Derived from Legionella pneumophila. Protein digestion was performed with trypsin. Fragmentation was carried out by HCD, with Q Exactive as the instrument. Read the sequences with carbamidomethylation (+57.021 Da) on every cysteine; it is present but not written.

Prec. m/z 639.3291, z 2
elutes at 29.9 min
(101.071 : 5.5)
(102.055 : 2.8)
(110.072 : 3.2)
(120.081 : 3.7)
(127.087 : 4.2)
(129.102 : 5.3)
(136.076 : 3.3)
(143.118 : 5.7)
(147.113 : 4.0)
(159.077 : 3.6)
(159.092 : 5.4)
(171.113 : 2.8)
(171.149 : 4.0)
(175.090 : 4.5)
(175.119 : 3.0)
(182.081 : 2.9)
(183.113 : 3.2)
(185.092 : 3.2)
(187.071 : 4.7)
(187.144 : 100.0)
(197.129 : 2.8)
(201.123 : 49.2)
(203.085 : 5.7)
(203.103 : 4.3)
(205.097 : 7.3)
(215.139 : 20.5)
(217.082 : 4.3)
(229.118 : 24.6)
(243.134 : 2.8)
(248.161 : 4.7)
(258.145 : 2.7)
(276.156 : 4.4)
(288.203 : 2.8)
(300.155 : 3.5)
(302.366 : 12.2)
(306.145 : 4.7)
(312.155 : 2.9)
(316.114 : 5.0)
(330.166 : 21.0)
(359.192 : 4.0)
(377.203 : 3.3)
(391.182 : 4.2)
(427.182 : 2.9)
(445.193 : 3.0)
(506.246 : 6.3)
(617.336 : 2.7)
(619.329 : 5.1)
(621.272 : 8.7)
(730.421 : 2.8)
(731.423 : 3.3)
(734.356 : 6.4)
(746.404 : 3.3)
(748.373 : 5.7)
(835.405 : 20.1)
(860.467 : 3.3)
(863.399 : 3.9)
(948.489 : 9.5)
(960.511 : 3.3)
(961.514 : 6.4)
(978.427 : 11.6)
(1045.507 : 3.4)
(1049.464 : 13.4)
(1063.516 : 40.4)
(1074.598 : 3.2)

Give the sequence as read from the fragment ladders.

Precursor record: m/z 639.3291 | charge 2+ | neutral mass 1276.644 Da.

y ladder, starting at 19.018 for water plus a proton, read from the C-terminus:
y1 147.113: +128.095 = K
y2 248.161: +101.048 = T
y3 377.203: +129.042 = E
y4 506.246: +129.043 = E
y5 619.329: +113.083 = L/I
y6 748.373: +129.044 = E
y7 835.405: +87.032 = S
y8 948.489: +113.084 = L/I
y9 1063.516: +115.027 = D
From: last y ion; to: whole peptide (MH+); difference: 214.13 = perhaps L/I + T (order unknown)

b series from the N-terminal end, starting value H+ (1.007):
b2 215.139: +214.132 = perhaps L/I + T (order unknown)
b3 330.166: +115.027 = D

That gives [214.132]DLSELEETK; these steps do not settle the rest. Mass does not tell L from I, so L stands for either.

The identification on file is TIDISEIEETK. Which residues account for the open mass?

214.132 Da is TI, whose residues add up to 214.132.
The whole peptide comes to 1276.640 Da, against 1276.644 measured.

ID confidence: near certain
Assignments:
- 102.055: Imm-E
- 129.102: y1-H2O
- 147.113: y1
- 183.113: int IS-H2O
- 187.144: a2
- 197.129: b2-H2O
- 201.123: int IS
- 215.139: b2
- 217.082: int SE
- 229.118: int ID
- 243.134: int EI
- 248.161: y2
- 312.155: b3-H2O
- 330.166: b3
- 359.192: y3-H2O
- 377.203: y3
- 445.193: int DISE
- 506.246: y4
- 619.329: y5
- 748.373: y6
- 835.405: y7
- 948.489: y8
- 1045.507: y9-H2O
- 1063.516: y9